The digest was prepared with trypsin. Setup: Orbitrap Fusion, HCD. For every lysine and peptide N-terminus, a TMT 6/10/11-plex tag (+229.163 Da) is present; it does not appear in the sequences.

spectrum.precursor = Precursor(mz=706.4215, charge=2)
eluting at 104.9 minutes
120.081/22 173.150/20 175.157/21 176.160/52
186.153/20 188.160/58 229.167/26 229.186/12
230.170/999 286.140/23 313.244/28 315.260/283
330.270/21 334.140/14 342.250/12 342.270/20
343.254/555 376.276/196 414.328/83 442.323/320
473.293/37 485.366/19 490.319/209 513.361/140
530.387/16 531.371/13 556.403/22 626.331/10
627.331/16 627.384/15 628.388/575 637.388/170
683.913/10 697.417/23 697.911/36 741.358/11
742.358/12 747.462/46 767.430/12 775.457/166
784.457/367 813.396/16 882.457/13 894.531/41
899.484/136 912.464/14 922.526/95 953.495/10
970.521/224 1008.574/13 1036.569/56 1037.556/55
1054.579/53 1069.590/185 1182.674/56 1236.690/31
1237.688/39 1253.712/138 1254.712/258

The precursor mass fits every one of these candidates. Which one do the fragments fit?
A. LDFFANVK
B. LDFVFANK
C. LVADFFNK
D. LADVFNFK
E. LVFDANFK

Select C (LVADFFNK). Matched b and y ions by option: 4 for A, 6 for B, 14 for C, 8 for D and 8 for E.

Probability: 99%
Ions assigned:
230.170 → whole tag
628.388 → b4
343.254 → b1
784.457 → y4
442.323 → b2
315.260 → a1
970.521 → y6
490.319 → y2
376.276 → y1
1069.590 → y7
637.388 → y3
775.457 → b5
513.361 → b3
899.484 → y5
922.526 → b6
414.328 → a2
1036.569 → b7
747.462 → a5
894.531 → a6
473.293 → y2-NH3
697.911 → precursor-NH3 2+
286.140 → VAD internal
697.417 → precursor-H2O 2+
120.081 → Imm-F
485.366 → a3
334.140 → ADF internal
882.457 → y5-NH3
1008.574 → a7
767.430 → y4-NH3
953.495 → y6-NH3